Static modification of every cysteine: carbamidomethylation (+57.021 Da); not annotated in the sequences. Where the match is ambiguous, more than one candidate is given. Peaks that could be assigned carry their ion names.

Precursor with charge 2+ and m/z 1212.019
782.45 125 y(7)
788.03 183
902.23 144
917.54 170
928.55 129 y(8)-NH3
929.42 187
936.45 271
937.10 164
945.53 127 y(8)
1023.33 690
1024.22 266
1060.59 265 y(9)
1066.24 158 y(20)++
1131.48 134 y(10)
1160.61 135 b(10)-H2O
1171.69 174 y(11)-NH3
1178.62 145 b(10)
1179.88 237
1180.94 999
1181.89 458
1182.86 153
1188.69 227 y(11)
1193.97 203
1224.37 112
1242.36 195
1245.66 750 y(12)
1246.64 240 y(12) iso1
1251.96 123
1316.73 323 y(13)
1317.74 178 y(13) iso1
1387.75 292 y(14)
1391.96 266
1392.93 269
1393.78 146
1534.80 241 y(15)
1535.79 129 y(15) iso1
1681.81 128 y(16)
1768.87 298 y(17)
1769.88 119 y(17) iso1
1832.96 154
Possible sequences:
1) YESFQSFM[+15.9949]AAGGADYYNTSGLK | 99%
Modified residues: oxidation on M8
Residues whose order the peaks leave open: Y1-E2, S3-Q5, Y16-K22

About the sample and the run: The sample under study is from Chlamydomonas reinhardtii. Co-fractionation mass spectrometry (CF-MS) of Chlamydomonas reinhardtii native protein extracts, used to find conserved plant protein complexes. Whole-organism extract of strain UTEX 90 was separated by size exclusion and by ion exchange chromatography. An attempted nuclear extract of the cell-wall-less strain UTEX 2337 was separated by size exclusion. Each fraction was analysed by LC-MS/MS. Sample details: run type: fraction series; strain: UTEX 2337 (cell wall-less); material: whole cells; extract: nuclear extract (CelLytic PN kit); method: size exclusion fractionation (BioSep-SEC-s4000), Orbitrap Fusion; fraction: 34. Enzyme: trypsin. Expect fragment mass errors of up to 0.5 m/z.